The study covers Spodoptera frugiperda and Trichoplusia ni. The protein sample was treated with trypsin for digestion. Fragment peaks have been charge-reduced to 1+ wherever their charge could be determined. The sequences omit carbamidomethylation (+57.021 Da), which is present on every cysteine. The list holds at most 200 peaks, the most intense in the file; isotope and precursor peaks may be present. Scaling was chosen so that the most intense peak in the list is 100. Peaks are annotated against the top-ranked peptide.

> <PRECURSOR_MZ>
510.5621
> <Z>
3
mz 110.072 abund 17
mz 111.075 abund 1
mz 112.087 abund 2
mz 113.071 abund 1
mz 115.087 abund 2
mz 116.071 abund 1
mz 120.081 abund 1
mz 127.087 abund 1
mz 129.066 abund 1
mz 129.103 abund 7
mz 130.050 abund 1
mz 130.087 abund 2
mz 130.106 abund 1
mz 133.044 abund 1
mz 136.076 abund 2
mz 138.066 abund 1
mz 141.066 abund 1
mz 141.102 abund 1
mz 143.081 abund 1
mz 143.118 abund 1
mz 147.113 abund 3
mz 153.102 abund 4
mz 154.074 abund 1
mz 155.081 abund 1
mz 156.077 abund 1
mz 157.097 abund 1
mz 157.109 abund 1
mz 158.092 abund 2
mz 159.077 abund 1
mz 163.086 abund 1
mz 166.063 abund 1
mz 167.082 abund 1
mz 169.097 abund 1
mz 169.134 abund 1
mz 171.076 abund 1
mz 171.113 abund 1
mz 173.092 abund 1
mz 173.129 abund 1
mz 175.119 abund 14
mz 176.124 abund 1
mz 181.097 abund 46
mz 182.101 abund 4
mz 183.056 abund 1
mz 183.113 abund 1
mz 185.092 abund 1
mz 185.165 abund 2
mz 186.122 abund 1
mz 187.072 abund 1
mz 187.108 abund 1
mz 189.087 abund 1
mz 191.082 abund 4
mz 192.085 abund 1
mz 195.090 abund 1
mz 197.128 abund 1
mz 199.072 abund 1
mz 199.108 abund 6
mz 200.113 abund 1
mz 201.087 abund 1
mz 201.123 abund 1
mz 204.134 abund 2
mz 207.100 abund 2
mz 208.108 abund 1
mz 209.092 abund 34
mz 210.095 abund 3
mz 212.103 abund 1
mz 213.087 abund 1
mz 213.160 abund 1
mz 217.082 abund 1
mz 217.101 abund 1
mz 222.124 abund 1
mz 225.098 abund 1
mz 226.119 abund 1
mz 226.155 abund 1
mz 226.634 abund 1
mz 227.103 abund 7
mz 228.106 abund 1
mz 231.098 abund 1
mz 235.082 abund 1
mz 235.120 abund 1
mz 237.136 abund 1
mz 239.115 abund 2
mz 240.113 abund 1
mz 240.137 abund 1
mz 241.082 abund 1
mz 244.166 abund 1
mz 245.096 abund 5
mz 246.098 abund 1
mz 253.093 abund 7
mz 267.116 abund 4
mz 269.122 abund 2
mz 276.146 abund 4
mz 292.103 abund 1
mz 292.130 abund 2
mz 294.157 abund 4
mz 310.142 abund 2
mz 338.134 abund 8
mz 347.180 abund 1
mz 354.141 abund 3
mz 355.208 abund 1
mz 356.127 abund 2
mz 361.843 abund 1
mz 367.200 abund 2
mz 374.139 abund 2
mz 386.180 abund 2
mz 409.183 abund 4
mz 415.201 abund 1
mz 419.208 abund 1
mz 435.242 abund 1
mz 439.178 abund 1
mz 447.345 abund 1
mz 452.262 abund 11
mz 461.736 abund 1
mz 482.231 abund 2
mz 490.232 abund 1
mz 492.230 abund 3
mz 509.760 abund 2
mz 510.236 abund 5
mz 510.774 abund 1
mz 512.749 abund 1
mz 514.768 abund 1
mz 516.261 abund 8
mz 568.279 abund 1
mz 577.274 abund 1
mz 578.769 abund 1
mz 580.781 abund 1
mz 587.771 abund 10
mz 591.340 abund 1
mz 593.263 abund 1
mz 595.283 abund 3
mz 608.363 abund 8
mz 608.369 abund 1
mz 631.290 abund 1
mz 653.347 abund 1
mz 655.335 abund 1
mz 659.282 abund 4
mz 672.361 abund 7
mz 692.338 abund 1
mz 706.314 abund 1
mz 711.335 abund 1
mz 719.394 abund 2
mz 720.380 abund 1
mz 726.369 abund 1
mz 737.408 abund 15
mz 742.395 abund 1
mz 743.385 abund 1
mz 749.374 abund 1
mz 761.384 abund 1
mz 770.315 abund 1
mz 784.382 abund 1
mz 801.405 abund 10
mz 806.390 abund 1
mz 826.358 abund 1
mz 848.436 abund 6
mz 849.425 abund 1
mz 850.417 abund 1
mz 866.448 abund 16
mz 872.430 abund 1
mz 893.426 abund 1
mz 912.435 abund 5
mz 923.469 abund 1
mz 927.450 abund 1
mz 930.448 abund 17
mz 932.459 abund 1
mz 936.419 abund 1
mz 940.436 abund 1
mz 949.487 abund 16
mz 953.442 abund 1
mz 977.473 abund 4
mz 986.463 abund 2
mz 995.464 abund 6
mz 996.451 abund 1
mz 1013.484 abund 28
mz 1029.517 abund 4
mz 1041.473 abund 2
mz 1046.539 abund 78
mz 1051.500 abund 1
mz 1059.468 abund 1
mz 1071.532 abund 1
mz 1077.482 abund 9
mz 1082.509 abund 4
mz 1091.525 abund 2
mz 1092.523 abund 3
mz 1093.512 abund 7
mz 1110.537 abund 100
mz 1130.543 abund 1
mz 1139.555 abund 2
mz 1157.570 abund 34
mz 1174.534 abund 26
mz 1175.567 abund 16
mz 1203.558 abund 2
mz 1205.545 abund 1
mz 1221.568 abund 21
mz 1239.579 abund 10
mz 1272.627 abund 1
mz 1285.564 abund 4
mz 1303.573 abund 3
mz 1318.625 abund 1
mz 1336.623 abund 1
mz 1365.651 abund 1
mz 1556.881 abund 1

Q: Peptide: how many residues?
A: The peptide is 12 residues long.

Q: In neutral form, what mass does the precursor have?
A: By the relation M = (m/z − 1.00728) × 3, M is 1528.664 Da.

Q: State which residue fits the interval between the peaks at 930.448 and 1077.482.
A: For a gap of 147.034, the match is methionine (M) with oxidation, with residue mass 147.035.

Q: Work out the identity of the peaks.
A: 175.119 y1, 419.208 y3, 516.261 y4, 672.361 y5, 801.405 y6, 930.448 y7, 1077.482 y8, 1174.534 y9, 587.771 y9²⁺, 1303.573 y10, 227.103 b2, 157.109 y1-H2O, 158.092 y1-NH3, 355.208 y3-CH4SO, 452.262 y4-CH4SO, 608.363 y5-CH4SO, 655.335 y5-NH3, 737.408 y6-CH4SO, 784.382 y6-NH3, 866.448 y7-CH4SO, 912.435 y7-H2O, 1013.484 y8-CH4SO, 1059.468 y8-H2O, 1110.537 y9-CH4SO, 578.769 y9-H2O²⁺, 1239.579 y10-CH4SO, 1285.564 y10-H2O, 1336.623 y11-CH4SO, 209.092 b2-H2O, 338.134 b3-H2O, 199.108 a2, 356.127 int EPM[Oxidation]-H2O, 374.139 int EPM[Oxidation], 659.282 int PM[Oxidation]EER, 112.087 imm(R-NH3), 176.124 y1 isotope, 200.113 a2 isotope, 210.095 b2-H2O isotope, 228.106 b2 isotope

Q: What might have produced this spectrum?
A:
1) EPEPM[Oxidation]EERPPM[Oxidation]R 99%